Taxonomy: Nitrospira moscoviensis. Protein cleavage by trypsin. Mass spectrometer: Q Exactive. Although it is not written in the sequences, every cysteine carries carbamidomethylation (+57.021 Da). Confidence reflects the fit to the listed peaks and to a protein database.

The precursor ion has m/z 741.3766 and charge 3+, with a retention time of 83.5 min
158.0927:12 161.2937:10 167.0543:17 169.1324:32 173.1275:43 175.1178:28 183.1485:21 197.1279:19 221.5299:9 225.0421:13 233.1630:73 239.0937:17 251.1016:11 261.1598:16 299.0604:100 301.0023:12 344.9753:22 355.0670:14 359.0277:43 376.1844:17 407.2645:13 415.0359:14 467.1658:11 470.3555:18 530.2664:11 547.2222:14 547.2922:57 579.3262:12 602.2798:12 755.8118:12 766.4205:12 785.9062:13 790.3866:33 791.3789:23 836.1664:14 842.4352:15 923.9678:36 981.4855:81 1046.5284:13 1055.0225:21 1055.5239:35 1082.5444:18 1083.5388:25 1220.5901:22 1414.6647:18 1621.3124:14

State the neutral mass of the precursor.
2221.108 Da; that is (m/z − 1.00728) times 3.

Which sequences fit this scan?
IFDYIRPGEELVNEPFQR (prob. 99%)

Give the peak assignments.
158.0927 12 y1-NH3
161.2937 10 unassigned
167.0543 17 unassigned
169.1324 32 unassigned
173.1275 43 unassigned
175.1178 28 y1
183.1485 21 unassigned
197.1279 19 unassigned
221.5299 9 unassigned
225.0421 13 unassigned
233.1630 73 a2
239.0937 17 unassigned
251.1016 11 unassigned
261.1598 16 b2
299.0604 100 unassigned
301.0023 12 unassigned
344.9753 22 unassigned
355.0670 14 unassigned
359.0277 43 unassigned
376.1844 17 b3
407.2645 13 unassigned
415.0359 14 unassigned
467.1658 11 unassigned
470.3555 18 unassigned
530.2664 11 y4-NH3
547.2222 14 unassigned
547.2922 57 y4
579.3262 12 unassigned
602.2798 12 b10-NH3++
755.8118 12 unassigned
766.4205 12 unassigned
785.9062 13 y13++
790.3866 33 y6
791.3789 23 unassigned
836.1664 14 unassigned
842.4352 15 y14++
923.9678 36 y15++
981.4855 81 y16++
1046.5284 13 y17-NH3++
1055.0225 21 y17++
1055.5239 35 y17++ M+1
1082.5444 18 unassigned
1083.5388 25 unassigned
1220.5901 22 b10
1414.6647 18 unassigned
1621.3124 14 unassigned

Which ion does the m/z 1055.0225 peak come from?
m/z 1055.0225 is due to y17++, that is, the last 17 residues (FDYIRPGEELVNEPFQR), charge 2+.